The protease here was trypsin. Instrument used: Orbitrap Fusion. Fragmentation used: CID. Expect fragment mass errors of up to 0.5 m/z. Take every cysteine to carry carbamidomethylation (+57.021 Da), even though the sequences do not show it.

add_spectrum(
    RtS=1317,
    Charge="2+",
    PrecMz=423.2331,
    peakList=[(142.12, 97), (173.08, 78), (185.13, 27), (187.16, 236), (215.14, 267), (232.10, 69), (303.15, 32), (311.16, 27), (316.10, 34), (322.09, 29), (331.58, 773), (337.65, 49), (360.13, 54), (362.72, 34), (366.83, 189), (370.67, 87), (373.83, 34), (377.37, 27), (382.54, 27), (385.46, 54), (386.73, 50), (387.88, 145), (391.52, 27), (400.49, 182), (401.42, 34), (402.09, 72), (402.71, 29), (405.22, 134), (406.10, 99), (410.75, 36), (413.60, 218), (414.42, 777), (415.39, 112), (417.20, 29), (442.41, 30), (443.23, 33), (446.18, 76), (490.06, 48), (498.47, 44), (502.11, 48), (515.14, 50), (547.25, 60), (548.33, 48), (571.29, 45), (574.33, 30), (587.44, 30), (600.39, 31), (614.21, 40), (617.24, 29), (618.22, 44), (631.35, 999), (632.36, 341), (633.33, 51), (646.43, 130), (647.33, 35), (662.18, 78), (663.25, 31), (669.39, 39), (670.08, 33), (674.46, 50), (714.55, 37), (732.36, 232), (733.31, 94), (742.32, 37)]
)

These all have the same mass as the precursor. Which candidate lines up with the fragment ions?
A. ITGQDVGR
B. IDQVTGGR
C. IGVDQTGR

Option A. Counting the matched b and y ions gives 12 for A, 5 for B and 5 for C.

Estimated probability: 99%
Peak labels: y2+ (232.10), y4+ (446.18), y5+ (574.33), y6+ (631.35), y7+ (732.36), y7++ (366.83), b2+ (215.14), b5+ (515.14), a2+ (187.16), prec-H2O++ (414.42), y6+ 13C (632.36), y7+ 13C (733.31)